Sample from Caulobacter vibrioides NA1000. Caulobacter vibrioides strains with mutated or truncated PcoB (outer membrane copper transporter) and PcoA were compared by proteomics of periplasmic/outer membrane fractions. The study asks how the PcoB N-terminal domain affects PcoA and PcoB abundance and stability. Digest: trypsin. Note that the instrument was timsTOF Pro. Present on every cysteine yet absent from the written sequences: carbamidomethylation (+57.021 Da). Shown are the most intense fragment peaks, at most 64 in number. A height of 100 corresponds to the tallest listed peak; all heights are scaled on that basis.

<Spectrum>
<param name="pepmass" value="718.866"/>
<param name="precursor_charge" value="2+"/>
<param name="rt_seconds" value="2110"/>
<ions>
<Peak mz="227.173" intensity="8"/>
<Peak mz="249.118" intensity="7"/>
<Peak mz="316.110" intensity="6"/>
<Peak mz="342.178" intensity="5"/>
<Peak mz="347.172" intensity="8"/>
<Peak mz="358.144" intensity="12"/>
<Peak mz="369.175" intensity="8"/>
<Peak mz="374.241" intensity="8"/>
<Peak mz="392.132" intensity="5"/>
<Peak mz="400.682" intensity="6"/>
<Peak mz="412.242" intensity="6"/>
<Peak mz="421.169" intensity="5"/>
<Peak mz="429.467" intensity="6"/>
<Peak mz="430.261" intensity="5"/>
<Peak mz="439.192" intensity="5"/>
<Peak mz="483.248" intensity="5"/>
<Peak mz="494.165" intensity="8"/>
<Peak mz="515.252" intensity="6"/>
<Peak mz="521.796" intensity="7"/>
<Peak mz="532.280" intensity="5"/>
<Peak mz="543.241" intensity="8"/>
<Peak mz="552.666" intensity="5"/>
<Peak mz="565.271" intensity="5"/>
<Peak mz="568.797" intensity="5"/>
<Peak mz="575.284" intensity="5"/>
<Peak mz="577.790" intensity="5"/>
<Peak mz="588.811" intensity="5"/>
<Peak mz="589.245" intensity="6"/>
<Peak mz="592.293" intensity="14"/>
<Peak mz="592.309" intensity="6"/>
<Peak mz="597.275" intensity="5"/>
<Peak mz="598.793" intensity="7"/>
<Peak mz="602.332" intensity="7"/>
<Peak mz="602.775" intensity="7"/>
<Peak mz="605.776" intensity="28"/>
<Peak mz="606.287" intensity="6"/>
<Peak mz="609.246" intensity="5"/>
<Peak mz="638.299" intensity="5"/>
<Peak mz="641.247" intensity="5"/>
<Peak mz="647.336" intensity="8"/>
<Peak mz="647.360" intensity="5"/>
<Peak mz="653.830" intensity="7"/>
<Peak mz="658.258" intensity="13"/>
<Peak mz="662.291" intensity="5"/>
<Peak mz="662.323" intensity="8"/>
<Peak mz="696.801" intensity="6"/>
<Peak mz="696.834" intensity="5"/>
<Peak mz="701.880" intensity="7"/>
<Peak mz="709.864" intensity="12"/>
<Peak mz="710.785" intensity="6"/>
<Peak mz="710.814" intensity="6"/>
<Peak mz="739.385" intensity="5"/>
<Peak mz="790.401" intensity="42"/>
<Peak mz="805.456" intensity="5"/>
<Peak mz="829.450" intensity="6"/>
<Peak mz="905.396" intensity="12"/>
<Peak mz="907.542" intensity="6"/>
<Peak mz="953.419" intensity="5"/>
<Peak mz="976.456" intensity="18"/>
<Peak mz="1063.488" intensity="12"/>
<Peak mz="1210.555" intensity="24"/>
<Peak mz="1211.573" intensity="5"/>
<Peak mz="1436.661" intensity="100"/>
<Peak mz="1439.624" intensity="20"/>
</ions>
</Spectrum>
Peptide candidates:
* LLFSADPTAGTN(deam)TK (probable)
Matched intensity: 27%
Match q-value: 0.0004
Order not fixed by the main ion series: A5-D6, A9-K14
Peak annotations: y6 at 592.293; y7^2 at 347.172; y10 at 976.456; y11 at 1063.488; y12 at 1210.555; y12^2 at 605.776; y13^2 at 662.323; b2 at 227.173; b3 at 374.241; b6 at 647.336; y12-NH3^2 at 597.275; prec-H2O^2 at 709.864; int(FSAD) at 421.169; int(PTAGTN(deam)) at 543.241